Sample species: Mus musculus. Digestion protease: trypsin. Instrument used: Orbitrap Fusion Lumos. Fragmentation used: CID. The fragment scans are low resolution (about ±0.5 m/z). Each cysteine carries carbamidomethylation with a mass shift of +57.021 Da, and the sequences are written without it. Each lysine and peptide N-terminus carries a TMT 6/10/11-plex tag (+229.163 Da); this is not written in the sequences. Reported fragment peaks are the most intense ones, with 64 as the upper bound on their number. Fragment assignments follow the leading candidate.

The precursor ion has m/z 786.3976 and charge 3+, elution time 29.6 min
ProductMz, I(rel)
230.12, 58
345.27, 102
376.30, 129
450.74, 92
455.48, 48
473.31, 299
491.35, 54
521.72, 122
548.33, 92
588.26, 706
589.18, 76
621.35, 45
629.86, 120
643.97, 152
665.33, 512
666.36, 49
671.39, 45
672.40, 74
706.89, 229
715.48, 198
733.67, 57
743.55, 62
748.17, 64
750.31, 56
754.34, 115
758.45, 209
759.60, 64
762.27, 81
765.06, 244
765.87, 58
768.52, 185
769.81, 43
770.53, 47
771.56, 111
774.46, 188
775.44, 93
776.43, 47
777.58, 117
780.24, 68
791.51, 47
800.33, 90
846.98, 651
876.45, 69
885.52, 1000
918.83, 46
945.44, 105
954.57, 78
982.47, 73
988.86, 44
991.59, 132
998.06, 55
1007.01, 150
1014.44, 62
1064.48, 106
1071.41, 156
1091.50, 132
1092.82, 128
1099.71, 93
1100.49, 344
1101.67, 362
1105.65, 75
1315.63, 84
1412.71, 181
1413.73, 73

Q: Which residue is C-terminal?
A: R, arginine.

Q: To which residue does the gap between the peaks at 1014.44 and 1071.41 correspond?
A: Between the peaks lies a gap of 56.97, matching glycine (G), for which the residue mass is 57.02.

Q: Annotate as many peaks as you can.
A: 345.27 [b1], 473.31 [b2], 521.72 [b5^2], 588.26 [b3], 589.18 [b3 13C], 643.97 [b7^2], 665.33 [y7], 666.36 [y7 13C], 672.40 [b8^2], 706.89 [y14^2 or b9-18^2], 762.27 [y8-18], 846.98 [b11^2], 876.45 [y15-18^2], 885.52 [y15^2], 945.44 [b4 or b14-18^2], 954.57 [b14^2], 1007.01 [y17^2], 1014.44 [y10], 1071.41 [y11], 1315.63 [y13], 1412.71 [y14]

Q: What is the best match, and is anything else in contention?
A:
1. DQDKPPFGSFDSGASTSR, very strong, 99%

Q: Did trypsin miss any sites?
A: No missed cleavages.

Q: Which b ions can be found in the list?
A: b1, b2, b3, b5, b7, b8, b11 and b14.